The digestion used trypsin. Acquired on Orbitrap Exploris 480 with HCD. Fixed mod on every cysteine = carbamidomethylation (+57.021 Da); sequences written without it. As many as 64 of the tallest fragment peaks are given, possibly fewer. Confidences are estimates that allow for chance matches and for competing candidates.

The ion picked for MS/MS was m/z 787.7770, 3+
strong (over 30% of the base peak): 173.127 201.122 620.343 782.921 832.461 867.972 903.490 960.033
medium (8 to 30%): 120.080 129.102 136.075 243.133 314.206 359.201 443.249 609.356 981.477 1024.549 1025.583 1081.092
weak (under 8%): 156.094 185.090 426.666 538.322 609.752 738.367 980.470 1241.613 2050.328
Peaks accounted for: {"y3 +PSR": 359.201, "y12^2+": 620.343, "y15^2+ +PLD": 782.921, "y16^2+ +V": 832.461, "y17^2+ +A": 867.972, "y18^2+ +A": 903.490, "y19^2+ +I": 960.033, "y20^2+ +E": 1024.549, "y21^2+ +L": 1081.092, "b2 +TV": 201.122, "b3 +L": 314.206, "b4 +E": 443.249, "b5-18": 538.322, "b6-18": 609.356, "a2": 173.127, "int. PS": 185.090, "int. LE": 243.133}
Potential peptides:
1. TVLEIAAVPLDSGARPILGEPSR, probability 90%
Modified residues: none; Precursor error: +1.2 ppm; Explained intensity: 85%; Bond coverage: 9 of 22; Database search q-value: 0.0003